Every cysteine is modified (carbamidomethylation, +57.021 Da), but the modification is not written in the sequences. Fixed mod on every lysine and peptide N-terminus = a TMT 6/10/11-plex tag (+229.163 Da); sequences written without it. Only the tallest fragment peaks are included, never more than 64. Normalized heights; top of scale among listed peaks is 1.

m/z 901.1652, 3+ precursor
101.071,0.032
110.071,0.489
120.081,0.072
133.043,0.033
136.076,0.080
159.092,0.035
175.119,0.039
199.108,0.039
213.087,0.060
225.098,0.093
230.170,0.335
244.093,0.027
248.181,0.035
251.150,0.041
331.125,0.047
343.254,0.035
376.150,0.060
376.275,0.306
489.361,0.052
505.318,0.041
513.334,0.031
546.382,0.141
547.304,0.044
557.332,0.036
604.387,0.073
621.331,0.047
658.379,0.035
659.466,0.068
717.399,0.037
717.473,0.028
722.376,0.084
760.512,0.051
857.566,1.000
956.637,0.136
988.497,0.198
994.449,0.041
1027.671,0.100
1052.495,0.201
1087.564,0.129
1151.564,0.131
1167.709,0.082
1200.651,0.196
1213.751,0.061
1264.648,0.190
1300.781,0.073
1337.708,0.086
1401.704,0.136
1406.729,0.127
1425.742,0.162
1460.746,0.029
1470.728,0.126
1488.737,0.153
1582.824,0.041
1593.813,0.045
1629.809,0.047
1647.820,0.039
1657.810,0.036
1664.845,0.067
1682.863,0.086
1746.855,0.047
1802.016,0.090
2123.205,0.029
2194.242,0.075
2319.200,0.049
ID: M[Oxidation]MITSQDVLHSWAVPTLGLK, 55%; else MM[Oxidation]ITSQDVLHSWAVPTLGLK, 40%
These differ only in where the modification sits.
Source protein: Cytochrome c oxidase subunit 2 (MT-CO2, P00403)
Taxon: Homo sapiens
Peak labels (first sequence): 101.071 imm Q | 110.071 imm H | 159.092 imm W | 199.108 int PT | 225.098 int HS | 230.170 tag ion | 244.093 int QD | 251.150 int LH | 331.125 int SQD | 376.275 y1 | 489.361 y2 | 546.382 y3 | 557.332 b3-CH4SO | 621.331 b3 | 658.379 b4-CH4SO | 659.466 y4 | 722.376 b4 | 760.512 y5 | 857.566 y6 | 956.637 y7 | 988.497 b7-CH4SO | 1027.671 y8 | 1052.495 b7 | 1087.564 b8-CH4SO | 1151.564 b8 | 1200.651 b9-CH4SO | 1213.751 y9 | 1264.648 b9 | 1300.781 y10 | 1337.708 b10-CH4SO | 1401.704 b10 | 1460.746 a11 | 1470.728 b11-H2O | 1488.737 b11 | 2194.242 y18

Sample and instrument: The sample comes from Homo sapiens. Conditions of this sample: material: esophageal biopsy; multiplexed: Barrett's esophagus, paired adjacent normal and non-Barrett's control biopsies. Proteolytic enzyme: trypsin. Data were collected on Q Exactive HF-X. Multiply charged fragments may be listed at their singly charged m/z, since the data were charge-deconvoluted.